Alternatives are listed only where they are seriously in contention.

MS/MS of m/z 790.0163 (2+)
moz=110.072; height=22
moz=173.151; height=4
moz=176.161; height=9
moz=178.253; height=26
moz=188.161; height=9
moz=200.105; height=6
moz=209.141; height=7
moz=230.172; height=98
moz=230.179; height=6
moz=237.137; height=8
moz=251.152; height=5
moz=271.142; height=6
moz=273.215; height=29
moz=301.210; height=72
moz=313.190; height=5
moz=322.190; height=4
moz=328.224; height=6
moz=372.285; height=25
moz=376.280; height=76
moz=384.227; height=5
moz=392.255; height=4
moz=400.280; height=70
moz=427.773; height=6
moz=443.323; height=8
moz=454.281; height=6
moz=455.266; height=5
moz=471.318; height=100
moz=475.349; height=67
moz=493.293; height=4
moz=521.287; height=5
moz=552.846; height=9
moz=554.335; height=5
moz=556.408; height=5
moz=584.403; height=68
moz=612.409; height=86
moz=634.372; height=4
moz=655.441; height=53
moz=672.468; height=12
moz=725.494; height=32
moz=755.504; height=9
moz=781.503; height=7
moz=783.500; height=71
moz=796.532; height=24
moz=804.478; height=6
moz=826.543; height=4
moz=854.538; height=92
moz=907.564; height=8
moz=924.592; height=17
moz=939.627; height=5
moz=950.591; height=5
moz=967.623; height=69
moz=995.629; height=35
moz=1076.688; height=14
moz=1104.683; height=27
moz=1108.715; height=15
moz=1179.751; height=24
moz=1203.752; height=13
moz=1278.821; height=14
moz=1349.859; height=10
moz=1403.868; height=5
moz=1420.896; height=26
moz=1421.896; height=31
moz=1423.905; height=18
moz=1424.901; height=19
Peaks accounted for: imm H 110.072, int AQ 200.105, int HV-CO 209.141, tag ion 230.172, int HV 237.137, int LH 251.152, int AQA 271.142, a1 273.215, b1 301.210, int LAQ 313.190, int ALH 322.190, a2 372.285, y1 376.280, int ALAQ 384.227, b2 400.280, a3 443.323, y6-NH3²⁺ 454.281, b3 471.318, y2 475.349, b9²⁺ 552.846, a4 556.408, b4 584.403, y3 612.409, b5 655.441, y4 725.494, a6 755.504, precursor-NH3²⁺ 781.503, b6 783.500, y5 796.532, a7 826.543, b7 854.538, y6-NH3 907.564, y6 924.592, a8 939.627, b8-NH3 950.591, b8 967.623, y7 995.629, a9 1076.688, b9 1104.683, y8 1108.715, y9 1179.751, b10 1203.752, y10 1278.821
Candidates, best first:
1) (+229.16)-AVALAQALHVK(+229.16) (confident, 99%)
Modifications: a TMT 6/10/11-plex tag on the N-terminus and a TMT 6/10/11-plex tag on K11
Elemental formula: C67[13C]8H129N17[15N]2O17
Calculated monoisotopic mass: 1578.0023 Da
Share of listed intensity explained: 86%
Cleavages seen: 10 of 10
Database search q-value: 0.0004
Protein: Hydroxypyruvate isomerase (Dhaf_1174, B8G117)
Protein positions: 94-104
Organism: Desulfitobacterium hafniense
Precursor neutral mass: 1578.018 Da
Order not fixed by the main ion series: none

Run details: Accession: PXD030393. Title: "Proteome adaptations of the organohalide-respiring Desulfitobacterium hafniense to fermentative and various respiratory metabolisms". Sample from Desulfitobacterium hafniense DCB-2. Conditions of this sample: strain: DCB-2; material: cells; extract: OFF-Gel peptide fraction; fraction: 12. The proteins had been digested by trypsin. The mass spectrometer used was Orbitrap Fusion Lumos, with HCD as the fragmentation method.